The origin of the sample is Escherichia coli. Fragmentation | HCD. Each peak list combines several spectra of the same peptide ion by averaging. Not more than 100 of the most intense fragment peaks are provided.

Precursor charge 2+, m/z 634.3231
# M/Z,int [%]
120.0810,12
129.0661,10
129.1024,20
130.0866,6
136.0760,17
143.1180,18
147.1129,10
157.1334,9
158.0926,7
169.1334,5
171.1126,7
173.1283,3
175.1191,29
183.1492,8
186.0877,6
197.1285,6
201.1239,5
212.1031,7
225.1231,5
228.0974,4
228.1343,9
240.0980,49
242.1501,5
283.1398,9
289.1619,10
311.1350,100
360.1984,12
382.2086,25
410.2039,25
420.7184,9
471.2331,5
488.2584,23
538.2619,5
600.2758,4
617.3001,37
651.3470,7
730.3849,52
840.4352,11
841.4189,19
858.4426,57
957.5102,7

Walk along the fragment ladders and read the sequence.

A neutral mass of 1266.632 Da follows from the precursor at m/z 634.3231 with charge 2+.

y series (read from the C-terminus; start 19.018, water plus a proton):
y1 175.1191: +156.1013 = R
y2 289.1619: +114.0428 = N
y3 360.1984: +71.0365 = A
y4 488.2584: +128.0600 = Q
y5 617.3001: +129.0417 = E
y6 730.3849: +113.0848 = L/I
y7 858.4426: +128.0577 = Q
y8 957.5102: +99.0676 = V
From the final y ion to the whole peptide (MH+): 310.13 = a gap consistent with F + Y

Reading from the N-terminal end, the b series starts at a proton (1.007):
b(n) 240.0980: +239.0907 = an open gap
b(n) 311.1350: +71.0370 = A
b(n) 410.2039: +99.0689 = V
b(n) 538.2619: +128.0580 = Q
b(n) 651.3470: +113.0851 = L/I

Partial sequence: [239.0907 Da]AVQLEQANR. I and L are not distinguished.

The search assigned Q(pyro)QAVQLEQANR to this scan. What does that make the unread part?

239.0907 Da is Q(pyro)Q, whose residues add up to 239.091.
Total: 1266.632 Da calculated, 1266.632 Da from the precursor.

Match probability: 0.99
Annotation:
m/z 143.1180: int(AV-28)
m/z 158.0926: y1-17
m/z 171.1126: int(AV)
m/z 175.1191: y1
m/z 186.0877: int(AN)
m/z 212.1031: a2
m/z 228.1343: int(VQ)
m/z 240.0980: b2
m/z 242.1501: int(QL)
m/z 283.1398: a3
m/z 289.1619: y2
m/z 311.1350: b3
m/z 360.1984: y3
m/z 382.2086: a4
m/z 410.2039: b4
m/z 420.7184: y7-18^2
m/z 471.2331: y4-17
m/z 488.2584: y4
m/z 538.2619: b5
m/z 600.2758: y5-17
m/z 617.3001: y5
m/z 651.3470: b6
m/z 730.3849: y6
m/z 840.4352: y7-18
m/z 841.4189: y7-17
m/z 858.4426: y7
m/z 957.5102: y8